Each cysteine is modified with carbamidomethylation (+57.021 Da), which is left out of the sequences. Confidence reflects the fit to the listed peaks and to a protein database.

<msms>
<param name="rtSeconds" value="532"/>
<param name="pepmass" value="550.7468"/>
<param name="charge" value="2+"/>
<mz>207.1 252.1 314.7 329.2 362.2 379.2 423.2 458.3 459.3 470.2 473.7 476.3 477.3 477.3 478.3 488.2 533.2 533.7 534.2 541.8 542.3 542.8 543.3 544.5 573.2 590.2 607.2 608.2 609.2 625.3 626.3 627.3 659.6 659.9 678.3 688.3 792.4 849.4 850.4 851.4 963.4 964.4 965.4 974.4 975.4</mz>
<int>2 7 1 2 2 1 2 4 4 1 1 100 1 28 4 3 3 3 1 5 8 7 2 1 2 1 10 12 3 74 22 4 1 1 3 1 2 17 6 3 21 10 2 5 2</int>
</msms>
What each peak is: 379.2 y3 +RGF | 476.3 y4 +P | 678.3 y6 +SD | 792.4 y7 +N | 849.4 y8 +G | 963.4 y9 +N | 252.1 b2 +HN | 423.2 b4 +GN | 625.3 b6 +SD | 362.2 y3-NH3 | 458.3 y4-H2O | 459.3 y4-NH3 | 607.2 b6-H2O | 608.2 b6-NH3 | 541.8 prec-H2O 2+ | 477.3 y4 iso1 | 609.2 b6-NH3 iso1 | 626.3 b6 iso1 | 964.4 y9 iso1
Likeliest peptide: HNGNSDPRGF
ID confidence: almost certain, 99%
Close rivals: none close
PTMs: none
Formula: C45H65N17O16
Calculated monoisotopic mass: 1099.4795 Da
Error: -0.4 ppm
Explained intensity: 76%
Backbone bonds with an ion: 6 of 9
Source protein: Lactoylglutathione lyase (GLO1, Q04760)
Location: 116-125
Protein's organism: Homo sapiens
Neutral mass: 1099.479 Da
Residues the ladder does not order: S5-D6, R8-F10

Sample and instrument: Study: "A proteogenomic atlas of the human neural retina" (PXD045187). The sample was sourced from Homo sapiens. Experimental condition: material: neural retina; clinical group: healthy (no visual impairment). The protease here was chymotrypsin. The spectra were recorded on timsTOF Pro 2. MS2 resolution: low (0.5 m/z tolerance).